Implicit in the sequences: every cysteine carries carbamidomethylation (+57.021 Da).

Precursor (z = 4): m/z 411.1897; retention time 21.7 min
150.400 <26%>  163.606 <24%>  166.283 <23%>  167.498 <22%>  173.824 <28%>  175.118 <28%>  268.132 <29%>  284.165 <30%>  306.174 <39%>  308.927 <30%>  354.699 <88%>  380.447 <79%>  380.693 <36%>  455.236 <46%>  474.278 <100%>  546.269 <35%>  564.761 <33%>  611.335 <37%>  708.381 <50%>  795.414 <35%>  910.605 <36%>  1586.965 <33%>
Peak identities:
y1 175.118
b3-H2O 268.132
y5^2 306.174
y6^2 354.699
y8^2 455.236
y4 474.278
y10-H2O^2 546.269
y5 611.335
y6 708.381
Sequences that fit: {"DGISCEASNPHGNKR": "90%"}
Formula: C64H104N24O25S; Theoretical neutral mass: 1640.7325 Da; Precursor error: -1.7 ppm; Share of listed intensity explained: 51%; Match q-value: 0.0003; Source protein: Basal cell adhesion molecule (BCAM, P50895); Protein's organism: Homo sapiens; Precursor neutral mass: 1640.730 Da; Stretches of unproven order: D1-A7, S8-N9, G12-K14

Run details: Sample species: Homo sapiens. Proteins were cut into peptides with trypsin. Acquisition was done on Orbitrap Fusion Lumos.